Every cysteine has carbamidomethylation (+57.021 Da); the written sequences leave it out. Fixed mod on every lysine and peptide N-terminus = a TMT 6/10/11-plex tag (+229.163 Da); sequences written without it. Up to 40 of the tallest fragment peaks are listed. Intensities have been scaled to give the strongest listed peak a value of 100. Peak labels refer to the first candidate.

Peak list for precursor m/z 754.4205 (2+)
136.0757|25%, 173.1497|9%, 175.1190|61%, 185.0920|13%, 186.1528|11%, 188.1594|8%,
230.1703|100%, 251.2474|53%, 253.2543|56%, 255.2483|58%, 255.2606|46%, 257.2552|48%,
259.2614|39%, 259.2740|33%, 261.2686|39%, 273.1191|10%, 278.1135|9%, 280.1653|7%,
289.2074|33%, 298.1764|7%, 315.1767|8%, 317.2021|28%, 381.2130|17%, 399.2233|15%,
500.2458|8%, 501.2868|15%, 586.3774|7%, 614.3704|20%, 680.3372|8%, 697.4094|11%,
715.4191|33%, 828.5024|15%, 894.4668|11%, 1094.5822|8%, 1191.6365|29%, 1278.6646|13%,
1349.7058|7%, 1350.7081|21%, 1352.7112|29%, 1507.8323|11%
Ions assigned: 136.0757: immonium Y; 175.1190: y1; 230.1703: tag ion; 273.1191: y2-NH3; 280.1653: internal PSL-H2O; 289.2074: a1; 298.1764: internal PSL; 317.2021: b1; 399.2233: internal PSLT; 500.2458: y4-NH3; 501.2868: b3; 586.3774: a4; 614.3704: b4; 680.3372: y5; 697.4094: b5-H2O; 715.4191: b5; 828.5024: b6; 894.4668: y7; 1094.5822: y9; 1191.6365: y10; 1507.8323: prec
Sequence: SPSLTIYNLDR, confident, 99%
Elemental formula: C64[13C]4H111N16[15N]O21
Precursor mass error: +1.3 ppm
Cleavages seen: 7 of 10
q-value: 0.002
Source protein: Hemicentin (MGAL_10B047027, A0A8B6FU41)
Protein positions: 2407-2417
Precursor neutral mass: 1506.826 Da

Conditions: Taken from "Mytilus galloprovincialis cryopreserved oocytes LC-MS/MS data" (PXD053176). The origin of the sample is Mytilus galloprovincialis. Recorded for this sample: material: oocytes; multiplexed conditions: seawater control, DMSO 1.5 M, ethylene glycol 1.5 M, each cryoprotectant with flash freezing or monitored slow freezing; fraction: 5. Digestion was done with trypsin. Which instrument? LTQ Orbitrap Elite.